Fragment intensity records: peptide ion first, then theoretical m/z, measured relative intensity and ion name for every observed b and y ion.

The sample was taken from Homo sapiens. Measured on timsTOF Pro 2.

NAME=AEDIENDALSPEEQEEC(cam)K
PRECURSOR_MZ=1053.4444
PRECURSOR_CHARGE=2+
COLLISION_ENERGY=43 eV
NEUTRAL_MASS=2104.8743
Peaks
558.241 = 100 <b5>; 1058.464 = 99 <b10>; 1284.559 = 81 <b12>; 436.186 = 74 <y3>; 693.287 = 74 <y5>;
565.229 = 72 <y4>; 971.432 = 67 <b9>; 787.310 = 60 <b7>; 1048.425 = 54 <y8>; 316.114 = 48 <b3>;
1248.541 = 43 <y10>; 1135.457 = 37 <y9>; 858.348 = 35 <b8>; 1548.648 = 34 <y13>; 822.330 = 26 <y6>;
429.198 = 18 <b4>; 672.284 = 11 <b6>

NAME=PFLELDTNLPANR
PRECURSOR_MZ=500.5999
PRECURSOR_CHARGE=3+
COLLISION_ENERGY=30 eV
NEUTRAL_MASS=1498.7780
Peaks
457.252 = 100 <y4>; 360.199 = 52 <y3>; 487.255 = 47 <b4>; 900.453 = 43 <y8>; 245.128 = 41 <b2>;
930.457 = 38 <b8>; 570.336 = 34 <y5>; 785.426 = 23 <y7>; 816.414 = 23 <b7>; 715.366 = 22 <b6>;
600.339 = 21 <b5>; 684.379 = 7 <y6>

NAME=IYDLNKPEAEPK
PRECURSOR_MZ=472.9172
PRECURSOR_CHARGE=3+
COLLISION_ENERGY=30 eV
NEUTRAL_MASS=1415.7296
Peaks
444.245 = 100 <y4>; 670.341 = 95 <y6>; 798.436 = 81 <y7>; 570.798 = 79 <y10++>; 505.266 = 77 <b4>;
573.288 = 76 <y5>; 373.208 = 69 <y3>; 399.721 = 69 <y7++>; 513.285 = 63 <y9++>; 912.479 = 57 <y8>;
392.182 = 56 <b3>; 244.166 = 54 <y2>; 652.330 = 40 <y11++>; 1025.563 = 31 <y9>; 1140.589 = 28 <y10>

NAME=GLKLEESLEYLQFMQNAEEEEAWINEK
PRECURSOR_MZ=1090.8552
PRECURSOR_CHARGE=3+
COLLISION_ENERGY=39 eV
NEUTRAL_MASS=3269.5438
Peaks
998.441 = 100 <y16++>; 1127.041 = 91 <b19++>; 702.374 = 63 <b12++>; 889.441 = 53 <y7>; 541.334 = 52 <b5>;
795.358 = 51 <y13++>; 500.271 = 49 <b9++>; 760.399 = 47 <y6>; 775.909 = 45 <b13++>; 390.198 = 44 <y3>;
689.362 = 42 <y5>; 999.536 = 40 <b9>; 670.377 = 39 <b6>; 870.493 = 35 <b8>; 1018.484 = 34 <y8>;
962.480 = 30 <b16++>; 1147.527 = 30 <y9>; 1276.569 = 24 <y10>; 757.409 = 23 <b7>; 581.803 = 20 <b10++>;
1256.083 = 19 <b21++>; 503.282 = 15 <y4>

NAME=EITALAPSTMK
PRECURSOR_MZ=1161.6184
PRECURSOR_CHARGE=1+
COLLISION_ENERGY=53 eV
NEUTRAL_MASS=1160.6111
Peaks
379.201 = 100 <y3>; 466.233 = 86 <y4>; 563.286 = 85 <y5>; 634.323 = 78 <y6>; 528.303 = 72 <b5>;
415.219 = 64 <b4>; 919.492 = 62 <y9>; 599.340 = 54 <b6>; 344.182 = 53 <b3>; 818.444 = 52 <y8>;
1015.513 = 26 <b10>; 747.407 = 22 <y7>

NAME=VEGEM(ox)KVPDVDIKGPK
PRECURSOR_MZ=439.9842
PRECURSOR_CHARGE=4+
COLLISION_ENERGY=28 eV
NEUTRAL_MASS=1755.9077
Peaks
484.774 = 100 <y9++>; 657.393 = 70 <y6>; 271.687 = 53 <y5++>; 429.282 = 49 <y4>; 542.366 = 46 <y5>;
301.187 = 36 <y3>; 671.874 = 35 <y12++>; 789.381 = 34 <b7>; 534.308 = 34 <y10++>; 562.218 = 32 <b5>;
756.461 = 31 <y7>; 968.541 = 29 <y9>; 871.488 = 29 <y8>; 690.313 = 27 <b6>; 244.166 = 26 <y2>;
608.282 = 26 <b11++>; 329.200 = 23 <y6++>; 1067.609 = 23 <y10>; 829.427 = 22 <y15++>; 886.434 = 21 <b8>;
415.182 = 13 <b4>

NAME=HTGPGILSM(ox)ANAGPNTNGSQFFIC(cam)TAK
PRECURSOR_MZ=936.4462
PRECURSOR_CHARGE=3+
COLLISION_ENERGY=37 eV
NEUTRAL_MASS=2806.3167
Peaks
856.907 = 100 <y16++>; 479.228 = 78 <y4>; 717.843 = 75 <b15++>; 563.294 = 74 <b6>; 319.198 = 70 <y3>;
825.389 = 67 <b17++>; 583.785 = 61 <b12++>; 1034.979 = 60 <b21++>; 1014.508 = 54 <y8>; 1066.480 = 52 <y20++>;
1331.113 = 52 <b26++>; 548.266 = 49 <b11++>; 768.367 = 49 <b16++>; 792.877 = 48 <y14++>; 1123.022 = 47 <y21++>;
739.381 = 45 <y6>; 821.388 = 43 <y15++>; 913.928 = 43 <y17++>; 981.482 = 42 <b10>; 660.822 = 41 <b14++>;
676.378 = 40 <b7>; 1101.540 = 40 <y9>; 886.449 = 39 <y7>; 687.330 = 38 <y12++>; 1022.964 = 35 <y19++>;
450.210 = 33 <b5>; 910.445 = 33 <b9>; 1108.513 = 30 <b22++>; 1166.562 = 29 <b12>; 1158.561 = 27 <y10>;
763.410 = 25 <b8>; 592.312 = 24 <y5>; 1095.525 = 24 <b11>; 853.899 = 20 <b18++>; 1272.604 = 19 <y11>;
1165.055 = 19 <b23++>; 218.150 = 18 <y2>; 612.296 = 16 <b13++>; 1223.584 = 4 <b13>

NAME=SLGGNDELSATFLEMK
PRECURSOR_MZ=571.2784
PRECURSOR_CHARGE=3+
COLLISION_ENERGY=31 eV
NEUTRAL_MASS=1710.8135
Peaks
944.432 = 100 <b10>; 673.279 = 74 <b7>; 520.280 = 65 <y4>; 768.396 = 58 <y6>; 667.348 = 55 <y5>;
926.465 = 50 <y8>; 839.433 = 45 <y7>; 786.363 = 18 <b8>; 1434.675 = 6 <b14>

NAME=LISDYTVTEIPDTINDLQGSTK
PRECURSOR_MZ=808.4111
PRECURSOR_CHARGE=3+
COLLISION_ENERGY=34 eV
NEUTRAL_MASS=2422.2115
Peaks
644.823 = 100 <y12++>; 693.345 = 65 <b6>; 792.414 = 40 <b7>; 596.296 = 36 <y11++>; 633.357 = 34 <y6>;
1191.585 = 32 <y11>; 520.273 = 32 <y5>; 975.511 = 30 <y9>; 1135.588 = 30 <b10>; 748.384 = 30 <y7>;
335.193 = 28 <y3>; 1022.504 = 22 <b9>; 893.461 = 21 <b8>; 1076.558 = 21 <y10>; 1288.638 = 18 <y12>;
862.427 = 13 <y8>; 392.214 = 6 <y4>

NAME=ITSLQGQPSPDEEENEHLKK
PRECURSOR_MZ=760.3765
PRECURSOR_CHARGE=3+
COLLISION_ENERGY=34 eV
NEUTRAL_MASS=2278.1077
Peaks
1032.995 = 100 <y18++>; 543.314 = 97 <b5>; 868.908 = 84 <y15++>; 728.394 = 83 <b7>; 776.368 = 62 <y13++>;
1067.008 = 57 <b19++>; 684.326 = 15 <y11++>; 932.937 = 11 <y16++>